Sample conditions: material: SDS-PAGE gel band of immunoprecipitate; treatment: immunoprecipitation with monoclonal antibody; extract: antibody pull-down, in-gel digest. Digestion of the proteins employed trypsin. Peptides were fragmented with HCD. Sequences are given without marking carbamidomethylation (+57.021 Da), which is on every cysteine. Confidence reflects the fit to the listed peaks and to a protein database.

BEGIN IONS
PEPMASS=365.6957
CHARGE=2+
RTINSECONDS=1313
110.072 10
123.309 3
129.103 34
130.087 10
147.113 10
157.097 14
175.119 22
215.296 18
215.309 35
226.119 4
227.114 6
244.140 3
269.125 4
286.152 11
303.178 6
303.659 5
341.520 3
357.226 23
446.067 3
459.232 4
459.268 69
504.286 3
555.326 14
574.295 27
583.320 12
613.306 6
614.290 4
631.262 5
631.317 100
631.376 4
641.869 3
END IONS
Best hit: VGDGVQR
Match confidence: high
Could also be: none in contention
Modifications: none
Formula: C29H51N11O11
Theoretical neutral mass: 729.3770 Da
Backbone bonds with an ion: 5 of 6
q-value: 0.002
Precursor neutral mass: 729.377 Da
Stretches of unproven order: G4-V5
Identified fragments:
631.32,y6
459.27,y4
129.10,a2
574.30,y5
175.12,y1
157.10,b2
286.15,y2-NH3
613.31,y6-H2O
303.18,y2
614.29,y6-NH3